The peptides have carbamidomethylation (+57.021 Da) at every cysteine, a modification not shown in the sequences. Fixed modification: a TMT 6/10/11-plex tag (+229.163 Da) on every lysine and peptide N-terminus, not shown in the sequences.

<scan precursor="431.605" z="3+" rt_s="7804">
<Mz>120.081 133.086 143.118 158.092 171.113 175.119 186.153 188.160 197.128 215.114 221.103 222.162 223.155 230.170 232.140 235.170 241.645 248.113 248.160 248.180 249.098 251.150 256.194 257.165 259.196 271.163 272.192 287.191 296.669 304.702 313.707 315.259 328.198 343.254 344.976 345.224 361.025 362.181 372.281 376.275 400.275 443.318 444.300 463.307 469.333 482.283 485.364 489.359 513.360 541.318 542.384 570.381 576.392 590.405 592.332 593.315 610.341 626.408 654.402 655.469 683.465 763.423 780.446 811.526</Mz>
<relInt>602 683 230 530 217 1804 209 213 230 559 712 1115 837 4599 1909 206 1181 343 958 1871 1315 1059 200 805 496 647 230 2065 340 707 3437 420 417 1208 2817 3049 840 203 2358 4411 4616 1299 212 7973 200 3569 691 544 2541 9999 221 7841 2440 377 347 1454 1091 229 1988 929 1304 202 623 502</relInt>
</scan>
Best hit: GLLGLQHLGR
Posterior probability: 99%
Formula: C55[13C]4H102N17[15N]O14
Calculated monoisotopic mass: 1291.7927 Da
Matched intensity: 46%
Bond coverage: 9 of 9
Source protein: 8-oxo-dGDP phosphatase NUDT18 (NUDT18, Q6ZVK8)
Precursor neutral mass: 1291.793 Da
Fragment ions: 175.119 = y1 | 232.140 = y2 | 345.224 = y3 | 482.283 = y4 | 241.645 = y4²⁺ | 610.341 = y5 | 780.446 = y7 | 287.191 = b1 | 400.275 = b2 | 513.360 = b3 | 570.381 = b4 | 683.465 = b5 | 811.526 = b6 | 158.092 = y1-NH3 | 215.114 = y2-NH3 | 328.198 = y3-NH3 | 593.315 = y5-NH3 | 763.423 = y7-NH3 | 259.196 = a1 | 372.281 = a2 | 485.364 = a3 | 542.384 = a4 | 655.469 = a5 | 230.170 = whole tag

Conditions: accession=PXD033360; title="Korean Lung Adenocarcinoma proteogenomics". The sample is from Homo sapiens. Proteins were proteolysed with trypsin. Instrument used: Q Exactive. Fragmentation used: HCD.